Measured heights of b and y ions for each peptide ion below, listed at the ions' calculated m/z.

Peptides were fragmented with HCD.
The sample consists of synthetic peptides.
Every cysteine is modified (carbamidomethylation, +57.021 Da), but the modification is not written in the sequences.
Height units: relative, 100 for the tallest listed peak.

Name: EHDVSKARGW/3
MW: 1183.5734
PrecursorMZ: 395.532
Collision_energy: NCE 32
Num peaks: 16
205.097 4 y1
262.119 8 y2
267.109 15 b2
352.696 13 y6 2+
382.136 14 b3
402.230 4 y7 2+
418.220 14 y3
459.743 11 y8 2+
481.204 3 b4
489.257 100 y4
490.749 10 b9 2+
528.273 6 y9 2+
617.352 22 y5
704.384 30 y6
803.452 5 y7
918.479 4 y8

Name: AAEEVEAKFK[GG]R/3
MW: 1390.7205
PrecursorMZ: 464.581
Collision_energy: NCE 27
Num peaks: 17
143.081 27 b2
175.119 3 y1
272.124 3 b3
346.714 2 y4 2+
382.232 11 y5 2+
401.167 1 b4
417.257 3 y2
446.754 12 y6 2+
496.288 28 y7 2+
560.809 38 y8 2+
564.325 10 y3
625.330 100 y9 2+
660.849 43 y10 2+
692.420 5 y4
763.457 7 y5
892.500 6 y6
991.568 2 y7

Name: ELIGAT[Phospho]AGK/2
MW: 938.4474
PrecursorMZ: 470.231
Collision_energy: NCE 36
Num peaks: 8
147.113 56 y1
204.134 56 y2
243.134 63 b2
275.171 80 y3
349.168 5 y7 2+
356.218 3 b3
584.244 100 y6
697.328 25 y7

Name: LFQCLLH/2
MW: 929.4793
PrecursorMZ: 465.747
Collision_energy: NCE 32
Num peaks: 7
156.077 100 y1
261.160 20 b2
269.161 45 y2
382.245 17 y3
542.276 42 y4
670.334 32 y5
817.403 36 y6

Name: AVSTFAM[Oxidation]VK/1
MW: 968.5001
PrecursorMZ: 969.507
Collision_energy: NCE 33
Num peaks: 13
147.113 24 y1
171.113 30 b2
246.181 40 y2
258.145 11 b3
359.193 22 b4
393.217 100 y3
464.254 96 y4
506.261 32 b5
577.298 57 b6
611.322 41 y5
712.370 25 y6
724.333 32 b7
799.402 42 y7

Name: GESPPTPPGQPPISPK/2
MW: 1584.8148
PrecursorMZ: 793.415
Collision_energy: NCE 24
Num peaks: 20
244.166 6 y2
274.103 2 b3
331.198 5 y3
371.156 2 b4
509.290 8 y10 2+
569.257 22 b6
608.340 2 y12 2+
638.387 15 y6
656.867 100 y13 2+
666.309 1 b7
700.383 17 y14 2+
823.467 1 y8
920.520 4 y9
948.442 8 b10
1017.573 45 y10
1118.620 2 y11
1215.673 9 y12
1255.632 2 b13
1312.726 2 y13
1342.664 2 b14

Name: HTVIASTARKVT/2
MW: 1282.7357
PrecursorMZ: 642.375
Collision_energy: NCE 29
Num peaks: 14
110.071 55 imm H
239.114 100 b2
338.182 26 b3
451.266 23 b4
522.303 13 b5
533.312 19 b10 2+
573.846 39 y11 2+
582.846 65 b11 2+
675.415 6 y6
762.447 26 y7
833.484 52 y8
946.568 55 y9
1045.636 84 y10
1146.684 35 y11

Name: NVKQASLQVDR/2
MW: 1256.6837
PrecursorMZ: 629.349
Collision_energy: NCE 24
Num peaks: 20
175.119 12 y1
214.119 17 b2
290.146 2 y2
342.214 8 b3
389.214 4 y3
470.272 16 b4
517.273 7 y4
522.793 100 y9 2+
541.309 10 b5
572.328 14 y10 2+
628.341 3 b6
630.357 29 y5
717.389 19 y6
741.425 1 b7
788.426 41 y7
869.484 2 b8
916.485 75 y8
968.552 1 b9
1044.580 28 y9
1083.579 7 b10

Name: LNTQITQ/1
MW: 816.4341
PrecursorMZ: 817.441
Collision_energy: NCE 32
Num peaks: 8
147.076 27 y1
228.134 100 b2
248.124 52 y2
329.182 57 b3
361.208 14 y3
457.241 92 b4
489.267 9 y4
570.325 40 b5

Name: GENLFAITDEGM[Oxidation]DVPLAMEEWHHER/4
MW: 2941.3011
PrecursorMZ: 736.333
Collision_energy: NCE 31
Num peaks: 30
175.119 15 y1
187.071 18 b2
301.114 27 b3
304.162 11 y2
414.198 9 b4
441.220 24 y3
478.891 8 y11 3+
511.726 4 y7 2+
561.267 4 b5
577.246 3 y8 2+
578.279 15 y4
612.764 16 y9 2+
632.304 11 b6
669.306 4 y10 2+
717.833 100 y11 2+
745.388 13 b7
764.359 15 y5
767.367 15 y12 2+
824.880 11 y13 2+
893.401 14 y6
898.398 8 y14 2+
926.909 17 y15 2+
991.430 9 y16 2+
1022.444 12 y7
1048.944 4 y17 2+
1099.468 10 y18 2+
1153.484 11 y8
1224.521 12 y9
1337.606 4 y10
1434.658 17 y11